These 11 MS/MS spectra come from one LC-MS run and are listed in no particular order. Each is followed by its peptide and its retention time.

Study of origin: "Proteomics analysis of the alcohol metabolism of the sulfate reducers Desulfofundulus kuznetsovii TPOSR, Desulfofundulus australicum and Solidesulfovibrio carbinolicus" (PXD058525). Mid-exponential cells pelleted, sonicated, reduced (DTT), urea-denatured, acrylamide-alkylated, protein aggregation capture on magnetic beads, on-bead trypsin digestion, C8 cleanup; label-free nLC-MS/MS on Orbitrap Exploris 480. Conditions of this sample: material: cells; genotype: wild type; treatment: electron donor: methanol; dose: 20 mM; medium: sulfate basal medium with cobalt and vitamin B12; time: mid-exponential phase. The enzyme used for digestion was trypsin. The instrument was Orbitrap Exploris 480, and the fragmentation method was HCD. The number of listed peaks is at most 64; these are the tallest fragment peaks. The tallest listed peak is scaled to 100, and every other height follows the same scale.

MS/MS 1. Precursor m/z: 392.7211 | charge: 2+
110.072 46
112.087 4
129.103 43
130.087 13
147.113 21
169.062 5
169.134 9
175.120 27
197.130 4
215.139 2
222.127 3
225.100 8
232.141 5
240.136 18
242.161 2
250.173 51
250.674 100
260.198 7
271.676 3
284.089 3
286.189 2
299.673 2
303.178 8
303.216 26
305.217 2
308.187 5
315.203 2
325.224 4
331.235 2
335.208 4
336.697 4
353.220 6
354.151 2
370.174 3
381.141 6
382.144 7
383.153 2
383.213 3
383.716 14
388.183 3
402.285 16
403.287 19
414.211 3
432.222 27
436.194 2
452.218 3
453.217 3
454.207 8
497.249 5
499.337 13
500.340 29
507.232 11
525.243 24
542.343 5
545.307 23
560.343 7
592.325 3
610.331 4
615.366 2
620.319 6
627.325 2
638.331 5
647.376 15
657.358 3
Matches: {"HSGTAALK": "95%"}
Identified fragments: 110.072 (H immonium), 129.103 (y1-H2O), 525.243 (b6), 147.113 (y1), 647.376 (y7), 383.716 (precursor-H2O 2+), 130.087 (y1-NH3), 507.232 (b6-H2O), 454.207 (b5), 225.100 (b2), 260.198 (y2), 560.343 (y6), 620.319 (b7-H2O), 638.331 (b7), 497.249 (a6), 610.331 (a7), 331.235 (y3), 436.194 (b5-H2O)
Elution time: 6.9 minutes

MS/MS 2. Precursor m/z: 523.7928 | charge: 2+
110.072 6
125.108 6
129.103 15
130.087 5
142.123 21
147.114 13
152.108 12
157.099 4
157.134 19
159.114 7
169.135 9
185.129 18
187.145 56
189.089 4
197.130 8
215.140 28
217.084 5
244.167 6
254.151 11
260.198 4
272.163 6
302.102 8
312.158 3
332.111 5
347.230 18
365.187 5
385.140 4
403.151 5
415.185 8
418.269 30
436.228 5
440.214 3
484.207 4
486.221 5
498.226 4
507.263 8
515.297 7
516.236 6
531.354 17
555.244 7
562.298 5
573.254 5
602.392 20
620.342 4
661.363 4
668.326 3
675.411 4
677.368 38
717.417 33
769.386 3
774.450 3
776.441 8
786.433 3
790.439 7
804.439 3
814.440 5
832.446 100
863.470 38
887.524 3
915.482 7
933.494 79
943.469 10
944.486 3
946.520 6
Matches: {"LTDDAIASIK": "99%"}
Identified fragments: 832.446 (y8), 933.494 (y9), 187.145 (a2), 717.417 (y7), 418.269 (y4), 215.140 (b2), 602.392 (y6), 347.230 (y3), 531.354 (y5), 129.103 (y1-H2O), 147.114 (y1), 302.102 (DDA internal), 415.185 (DDAI internal), 197.130 (b2-H2O), 915.482 (y9-H2O), 516.236 (b5), 332.111 (TDD internal), 403.151 (TDDA internal), 217.084 (TD internal), 130.087 (y1-NH3), 814.440 (y8-H2O), 260.198 (y2), 498.226 (b5-H2O), 189.089 (TD-CO internal), 312.158 (b3-H2O)
Looks chimeric with: IASVGLAASMK, charge 2, m/z 524.30; its peaks: 185.129 (b2), 272.163 (b3), 365.187 (y3), 436.228 (y4), 507.263 (y5), 677.368 (y7), 776.441 (y8), 863.470 (y9)
Elution time: 22.3 minutes

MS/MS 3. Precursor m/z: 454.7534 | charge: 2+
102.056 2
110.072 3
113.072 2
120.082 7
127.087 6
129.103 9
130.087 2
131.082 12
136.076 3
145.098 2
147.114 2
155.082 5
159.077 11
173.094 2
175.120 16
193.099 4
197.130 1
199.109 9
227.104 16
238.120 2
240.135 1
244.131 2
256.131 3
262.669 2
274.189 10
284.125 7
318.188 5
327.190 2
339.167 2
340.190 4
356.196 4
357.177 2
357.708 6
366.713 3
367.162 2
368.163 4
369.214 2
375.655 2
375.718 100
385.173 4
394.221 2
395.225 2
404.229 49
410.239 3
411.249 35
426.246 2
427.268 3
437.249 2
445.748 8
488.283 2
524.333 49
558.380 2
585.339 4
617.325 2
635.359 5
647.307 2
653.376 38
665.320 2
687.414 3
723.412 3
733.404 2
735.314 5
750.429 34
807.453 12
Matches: {"TGPEIHVR": "99%"}
Identified fragments: 375.718 (y6 2+), 404.229 (y7 2+), 524.333 (y4), 653.376 (y5), 411.249 (y3), 750.429 (y6), 227.104 (PE internal), 175.120 (y1), 131.082 (a2), 807.453 (y7), 159.077 (b2), 274.189 (y2), 199.109 (PE-CO internal), 445.748 (precursor-H2O 2+), 284.125 (GPE internal), 127.087 (GP-CO internal), 155.082 (GP internal), 318.188 (y5-H2O 2+), 635.359 (y5-H2O), 385.173 (b4), 340.190 (PEI internal), 110.072 (H immonium), 256.131 (b3), 366.713 (y6-H2O 2+), 262.669 (y4 2+), 367.162 (b4-H2O), 327.190 (y5 2+), 238.120 (b3-H2O), 733.404 (y6-NH3), 395.225 (y7-H2O 2+), 102.056 (E immonium), 357.177 (a4), 394.221 (y3-NH3)
Elution time: 12.5 minutes

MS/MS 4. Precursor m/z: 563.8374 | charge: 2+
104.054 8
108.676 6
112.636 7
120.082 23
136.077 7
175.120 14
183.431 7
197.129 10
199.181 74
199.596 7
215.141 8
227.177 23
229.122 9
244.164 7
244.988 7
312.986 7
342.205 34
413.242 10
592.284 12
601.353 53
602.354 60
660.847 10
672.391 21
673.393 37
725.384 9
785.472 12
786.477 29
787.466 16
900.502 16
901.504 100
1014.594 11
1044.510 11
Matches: {"LLDLAPVMVR": "99%"}
Identified fragments: 199.181 (a2), 601.353 (y5), 342.205 (b3), 227.177 (b2), 672.391 (y6), 900.502 (y8), 175.120 (y1), 785.472 (y7), 413.242 (LDLA internal), 104.054 (M immonium)
Elution time: 34.4 minutes

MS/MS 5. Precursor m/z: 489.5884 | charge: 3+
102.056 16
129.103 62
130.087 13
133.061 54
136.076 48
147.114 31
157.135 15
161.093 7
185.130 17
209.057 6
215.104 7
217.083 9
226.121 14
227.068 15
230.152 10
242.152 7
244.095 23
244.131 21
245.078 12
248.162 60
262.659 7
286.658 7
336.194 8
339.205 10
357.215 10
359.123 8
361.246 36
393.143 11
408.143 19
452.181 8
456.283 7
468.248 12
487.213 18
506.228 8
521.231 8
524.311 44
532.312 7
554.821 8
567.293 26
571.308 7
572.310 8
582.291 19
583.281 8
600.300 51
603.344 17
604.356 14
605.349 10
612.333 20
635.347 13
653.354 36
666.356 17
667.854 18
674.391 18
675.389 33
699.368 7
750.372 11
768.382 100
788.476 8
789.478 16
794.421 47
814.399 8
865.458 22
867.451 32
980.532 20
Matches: {"DQDKLVDEYLTK": "99%"}
Identified fragments: 768.382 (y6), 129.103 (y1-H2O), 248.162 (y2), 600.300 (b5), 136.076 (Y immonium), 524.311 (y4), 653.354 (y5), 361.246 (y3), 867.451 (y7), 147.114 (y1), 244.095 (b2), 244.131 (DK internal), 612.333 (y10 2+), 980.532 (y8), 408.143 (DEY internal), 582.291 (b5-H2O), 667.854 (y11-NH3 2+), 487.213 (b4), 102.056 (E immonium), 227.068 (b2-NH3), 130.087 (y1-NH3), 635.347 (y5-H2O), 245.078 (DE internal), 750.372 (y6-H2O), 357.215 (DKL internal), 230.152 (y2-H2O), 217.083 (DE-CO internal), 554.821 (y9 2+), 583.281 (b5-NH3), 359.123 (b3), 814.399 (b7), 572.310 (a5), 521.231 (DEYL internal), 699.368 (b6), 456.283 (DKLV internal), 215.104 (VD internal), 262.659 (y4 2+)
Looks chimeric with: IAGAVGFSTR, charge 2, m/z 489.77; its peaks: 185.130 (b2), 242.152 (b3), 567.293 (y5), 666.356 (y6), 794.421 (y8), 865.458 (y9)
Elution time: 26.8 minutes

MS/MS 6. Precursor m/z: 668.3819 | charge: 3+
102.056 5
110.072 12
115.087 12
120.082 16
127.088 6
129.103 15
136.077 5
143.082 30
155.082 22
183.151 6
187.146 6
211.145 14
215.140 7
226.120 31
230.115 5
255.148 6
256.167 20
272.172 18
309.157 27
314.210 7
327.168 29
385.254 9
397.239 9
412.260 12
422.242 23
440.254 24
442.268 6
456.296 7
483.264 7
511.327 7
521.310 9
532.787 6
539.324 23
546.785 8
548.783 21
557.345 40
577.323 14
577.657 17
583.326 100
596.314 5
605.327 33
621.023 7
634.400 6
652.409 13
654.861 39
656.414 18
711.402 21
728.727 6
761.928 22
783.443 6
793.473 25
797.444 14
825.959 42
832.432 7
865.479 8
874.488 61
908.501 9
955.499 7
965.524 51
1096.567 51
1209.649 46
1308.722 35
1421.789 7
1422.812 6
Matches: {"AALPGATIVLMGDHVTALPR": "99%"}
Identified fragments: 583.326 (y17 3+), 874.488 (y17 2+), 965.524 (y9), 1096.567 (y10), 1209.649 (y11), 825.959 (y16 2+), 557.345 (y5), 654.861 (y12 2+), 1308.722 (y12), 605.327 (y11 2+), 226.120 (PGA internal), 143.082 (b2), 327.168 (PGAT internal), 793.473 (y7), 440.254 (PGATI internal), 539.324 (PGATIV internal), 155.082 (PG internal), 761.928 (y14 2+), 548.783 (y10 2+), 711.402 (y13 2+), 256.167 (b3), 656.414 (y6), 272.172 (y2), 211.145 (LP internal), 797.444 (y15 2+), 115.087 (a2), 110.072 (H immonium), 908.501 (y8), 385.254 (y3), 397.239 (y7 2+), 865.479 (y17-H2O 2+), 1421.789 (y13), 456.296 (y4), 483.264 (y9 2+), 215.140 (TI internal), 314.210 (TIV internal), 621.023 (y18 3+), 187.146 (TI-CO internal), 127.088 (PG-CO internal), 183.151 (LP-CO internal), 255.148 (y2-NH3), 230.115 (GAT internal)
Elution time: 36.1 minutes

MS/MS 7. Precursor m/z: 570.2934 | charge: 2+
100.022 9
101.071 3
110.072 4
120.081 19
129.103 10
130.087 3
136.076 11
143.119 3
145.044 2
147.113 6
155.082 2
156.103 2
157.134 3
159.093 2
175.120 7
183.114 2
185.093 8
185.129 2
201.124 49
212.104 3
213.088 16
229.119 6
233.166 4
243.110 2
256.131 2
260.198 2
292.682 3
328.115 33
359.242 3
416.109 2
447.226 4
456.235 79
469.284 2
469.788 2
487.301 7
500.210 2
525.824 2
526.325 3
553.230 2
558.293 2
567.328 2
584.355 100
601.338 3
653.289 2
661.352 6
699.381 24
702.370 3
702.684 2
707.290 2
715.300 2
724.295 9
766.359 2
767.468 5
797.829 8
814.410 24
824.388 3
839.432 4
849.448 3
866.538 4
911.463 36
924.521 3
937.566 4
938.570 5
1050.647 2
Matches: {"DIPDDPGALAR": "99%"}
Identified fragments: 584.355 (y6), 456.235 (y9 2+), 201.124 (a2), 911.463 (y9), 328.115 (PDD internal), 699.381 (y7), 814.410 (y8), 213.088 (PD internal), 185.093 (PD-CO internal), 487.301 (y5), 175.120 (y1), 229.119 (b2), 447.226 (y9-H2O 2+), 292.682 (y6 2+), 157.134 (AL-CO internal), 359.242 (y3), 155.082 (PG internal), 185.129 (AL internal), 553.230 (PDDPGA internal), 567.328 (y6-NH3)
Elution time: 23.8 minutes

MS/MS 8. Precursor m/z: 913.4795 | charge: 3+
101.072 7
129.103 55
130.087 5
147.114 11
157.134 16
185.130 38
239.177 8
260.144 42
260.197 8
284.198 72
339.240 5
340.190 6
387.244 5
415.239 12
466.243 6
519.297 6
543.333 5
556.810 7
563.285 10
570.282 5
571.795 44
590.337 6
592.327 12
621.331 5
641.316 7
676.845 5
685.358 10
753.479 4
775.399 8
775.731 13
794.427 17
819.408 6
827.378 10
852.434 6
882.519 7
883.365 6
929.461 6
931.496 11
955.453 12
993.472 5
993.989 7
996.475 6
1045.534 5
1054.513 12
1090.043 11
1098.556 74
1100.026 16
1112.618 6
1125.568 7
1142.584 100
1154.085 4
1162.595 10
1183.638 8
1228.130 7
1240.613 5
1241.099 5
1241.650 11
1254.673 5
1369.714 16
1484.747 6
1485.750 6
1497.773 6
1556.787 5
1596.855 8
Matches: {"ALVMKPLETEAADQVPNHGFAMQLK": "99%"}
Identified fragments: 1142.584 (y10), 1098.556 (y20 2+), 284.198 (b3), 129.103 (y1-H2O), 571.795 (y10 2+), 260.144 (MK internal), 185.130 (b2), 794.427 (y7), 157.134 (a2), 1369.714 (b13), 415.239 (b4), 592.327 (b11 2+), 1241.650 (y11), 1090.043 (y20-NH3 2+), 147.114 (y1), 931.496 (y8), 685.358 (b13 2+), 1162.595 (y21 2+), 563.285 (y10-NH3 2+), 260.197 (y2), 1183.638 (b11), 1596.855 (b15), 101.072 (Q immonium), 1228.130 (y22 2+), 556.810 (b10 2+), 1125.568 (y10-NH3), 641.316 (PLETEA internal), 882.519 (b8), 340.190 (PLE internal), 590.337 (y5), 1112.618 (b10), 466.243 (y8 2+), 1497.773 (b14), 1485.750 (y13 isotope), 519.297 (y4), 1484.747 (y13), 676.845 (b13-NH3 2+), 621.331 (y11 2+), 1045.534 (y9), 993.472 (y18 2+), 543.333 (b5), 130.087 (y1-NH3), 387.244 (a4), 570.282 (PLETE internal), 339.240 (KPL internal), 1254.673 (b12), 1154.085 (y21-NH3 2+), 753.479 (b7)
Elution time: 30.6 minutes

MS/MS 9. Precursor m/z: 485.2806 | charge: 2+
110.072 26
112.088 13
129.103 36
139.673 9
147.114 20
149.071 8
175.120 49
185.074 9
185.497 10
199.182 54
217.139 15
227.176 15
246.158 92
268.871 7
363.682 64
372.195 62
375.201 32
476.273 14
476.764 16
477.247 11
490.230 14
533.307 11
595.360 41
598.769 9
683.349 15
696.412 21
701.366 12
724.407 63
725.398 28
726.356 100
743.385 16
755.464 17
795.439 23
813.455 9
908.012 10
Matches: {"LLPRDEAR": "98%"}
Identified fragments: 726.356 (y6-NH3), 246.158 (y2), 363.682 (y6-NH3 2+), 724.407 (b6), 372.195 (y6 2+), 199.182 (a2), 175.120 (y1), 595.360 (b5), 375.201 (y3), 795.439 (b7), 696.412 (a6), 743.385 (y6), 476.764 (precursor-NH3 2+), 227.176 (b2), 476.273 (precursor-H2O 2+), 490.230 (y4), 112.088 (R-NH3 immonium)
Elution time: 10.5 minutes

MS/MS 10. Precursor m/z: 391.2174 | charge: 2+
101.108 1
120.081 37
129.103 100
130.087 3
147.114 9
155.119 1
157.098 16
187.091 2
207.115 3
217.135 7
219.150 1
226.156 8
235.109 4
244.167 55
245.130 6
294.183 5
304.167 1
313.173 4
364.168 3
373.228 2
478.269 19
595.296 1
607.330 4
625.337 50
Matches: {"GVFSFPK": "95%"}
Identified fragments: 129.103 (a2), 244.167 (y2), 625.337 (y5), 120.081 (F immonium), 478.269 (y4), 157.098 (b2), 147.114 (y1), 226.156 (y2-H2O), 217.135 (FP-CO internal), 245.130 (FP internal), 313.173 (y5 2+), 235.109 (FS internal), 607.330 (y5-H2O), 130.087 (y1-NH3), 207.115 (FS-CO internal), 373.228 (y3-H2O), 304.167 (b3), 101.108 (K immonium)
Elution time: 28.5 minutes

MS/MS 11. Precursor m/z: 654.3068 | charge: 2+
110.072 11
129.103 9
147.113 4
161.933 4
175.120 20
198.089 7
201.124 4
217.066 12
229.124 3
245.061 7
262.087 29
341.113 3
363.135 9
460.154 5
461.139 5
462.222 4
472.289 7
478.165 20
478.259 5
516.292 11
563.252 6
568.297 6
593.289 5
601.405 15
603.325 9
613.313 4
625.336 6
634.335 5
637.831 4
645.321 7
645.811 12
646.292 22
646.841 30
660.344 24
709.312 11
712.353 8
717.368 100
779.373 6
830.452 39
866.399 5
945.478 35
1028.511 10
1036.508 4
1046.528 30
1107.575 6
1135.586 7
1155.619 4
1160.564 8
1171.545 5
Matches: {"M[Oxidation]NTDLGGSGGNLR": "99%"}
Identified fragments: 717.368 (y8), 830.452 (y9), 945.478 (y10), 1046.528 (y11), 262.087 (b2), 660.344 (y7), 175.120 (y1), 478.165 (b4), 516.292 (y5), 1028.511 (y11-H2O), 363.135 (b3), 603.325 (y6), 1160.564 (y12), 198.089 (b2-CH4SO), 245.061 (b2-NH3), 460.154 (b4-H2O), 461.139 (b4-NH3)
Elution time: 14.2 minutes